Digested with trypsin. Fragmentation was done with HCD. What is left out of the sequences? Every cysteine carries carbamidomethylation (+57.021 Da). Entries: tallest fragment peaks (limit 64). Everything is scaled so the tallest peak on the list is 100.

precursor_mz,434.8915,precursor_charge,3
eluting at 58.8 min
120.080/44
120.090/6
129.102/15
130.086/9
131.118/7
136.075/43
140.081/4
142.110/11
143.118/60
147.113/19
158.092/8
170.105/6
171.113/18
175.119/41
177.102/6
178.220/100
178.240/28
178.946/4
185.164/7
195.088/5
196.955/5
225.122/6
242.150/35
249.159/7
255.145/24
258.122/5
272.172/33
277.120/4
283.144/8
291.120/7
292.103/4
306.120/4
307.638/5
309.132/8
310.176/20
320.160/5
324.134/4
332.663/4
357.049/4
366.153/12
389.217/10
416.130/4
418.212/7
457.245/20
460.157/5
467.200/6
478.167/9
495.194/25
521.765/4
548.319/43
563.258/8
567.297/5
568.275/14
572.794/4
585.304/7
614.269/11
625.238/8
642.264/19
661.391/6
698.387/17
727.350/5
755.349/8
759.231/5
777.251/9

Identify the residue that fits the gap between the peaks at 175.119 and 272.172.
It works out to 97.053, which fits proline (P) (residue mass 97.053).

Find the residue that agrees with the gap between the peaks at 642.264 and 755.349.
Here the gap is 113.085, a match for leucine or isoleucine (L/I) with its residue mass of 113.084.

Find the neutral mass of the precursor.
1301.653 Da; that is (m/z − 1.00728) times 3.

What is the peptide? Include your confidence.
GNHGEFLIYPR (firm)

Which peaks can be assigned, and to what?
175.119 -> y1; 272.172 -> y2; 548.319 -> y4; 309.132 -> b3; 366.153 -> b4; 495.194 -> b5; 642.264 -> b6; 755.349 -> b7; 158.092 -> y1-NH3; 255.145 -> y2-NH3; 418.212 -> y3-NH3; 291.120 -> b3-H2O; 292.103 -> b3-NH3; 478.167 -> b5-NH3; 625.238 -> b6-NH3; 467.200 -> a5; 614.269 -> a6; 727.350 -> a7; 120.080 -> imm. F; 136.075 -> imm. Y

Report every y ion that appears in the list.
y1, y2 and y4.

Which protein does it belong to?
J domain-containing protein (AXX17_At2g21340, A0A178W1I6), residues 529 to 539 (not unique: other genes encoding it, 2).

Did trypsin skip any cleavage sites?
Zero.

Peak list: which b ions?
b3, b4, b5, b6 and b7.